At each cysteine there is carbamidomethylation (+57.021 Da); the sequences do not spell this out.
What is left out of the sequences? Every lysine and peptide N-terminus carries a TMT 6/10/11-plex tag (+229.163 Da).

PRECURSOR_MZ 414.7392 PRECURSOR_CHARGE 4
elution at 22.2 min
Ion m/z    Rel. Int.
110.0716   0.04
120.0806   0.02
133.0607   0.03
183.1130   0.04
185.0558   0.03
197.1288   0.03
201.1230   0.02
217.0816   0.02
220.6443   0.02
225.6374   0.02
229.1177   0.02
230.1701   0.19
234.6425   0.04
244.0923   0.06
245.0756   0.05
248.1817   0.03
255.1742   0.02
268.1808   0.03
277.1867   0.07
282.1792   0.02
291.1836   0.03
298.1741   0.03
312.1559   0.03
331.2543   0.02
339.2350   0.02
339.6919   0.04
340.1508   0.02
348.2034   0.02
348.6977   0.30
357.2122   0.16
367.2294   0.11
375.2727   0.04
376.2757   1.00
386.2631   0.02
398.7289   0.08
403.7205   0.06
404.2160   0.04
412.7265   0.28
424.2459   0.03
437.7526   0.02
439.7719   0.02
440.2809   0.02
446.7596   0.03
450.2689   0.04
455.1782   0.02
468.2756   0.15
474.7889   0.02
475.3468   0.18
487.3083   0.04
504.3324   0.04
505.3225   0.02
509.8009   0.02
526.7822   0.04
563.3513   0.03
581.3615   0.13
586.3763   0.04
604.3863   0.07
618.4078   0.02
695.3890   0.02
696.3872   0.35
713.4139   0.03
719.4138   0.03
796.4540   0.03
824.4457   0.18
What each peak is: 110.0716 (imm H), 201.1230 (int LN[Deamidated]-CO), 217.0816 (int DE-CO), 225.6374 (b2-H2O++), 229.1177 (int LN[Deamidated]), 230.1701 (whole tag), 234.6425 (b2++), 244.0923 (int N[Deamidated]Q), 245.0756 (int DE), 282.1792 (b3-H2O++), 291.1836 (b3++), 339.2350 (a1), 339.6919 (b4-H2O++), 348.6977 (b4++), 367.2294 (b1), 376.2757 (y1), 403.7205 (b5-H2O++), 404.2160 (b5-NH3++), 412.7265 (b5++), 440.2809 (a2), 450.2689 (b2-H2O), 468.2756 (b2), 475.3468 (y2), 526.7822 (b7++), 563.3513 (b3-H2O), 581.3615 (b3), 586.3763 (y3-H2O), 604.3863 (y3), 696.3872 (b4), 719.4138 (y4), 796.4540 (a5), 824.4457 (b5)
Match: HTLN[Deamidated]QIDEVK - highly likely, 95%
PTMs: deamidation on N4
Chemical formula: C67[13C]8H124N16[15N]2O23
Mass error: -1.1 ppm
Share of listed intensity explained: 77%
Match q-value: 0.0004
Protein: Alpha-2-HS-glycoprotein (AHSG, P02765)
Residues: 58-67
Taxon: Homo sapiens
Measured neutral mass: 1654.928 Da

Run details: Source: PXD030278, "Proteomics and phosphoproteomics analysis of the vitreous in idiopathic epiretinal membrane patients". Sample organism: Homo sapiens. Sample conditions: material: vitreous humor. Cleavage enzyme: trypsin. MS instrument: Orbitrap Exploris 480 | fragmentation: HCD.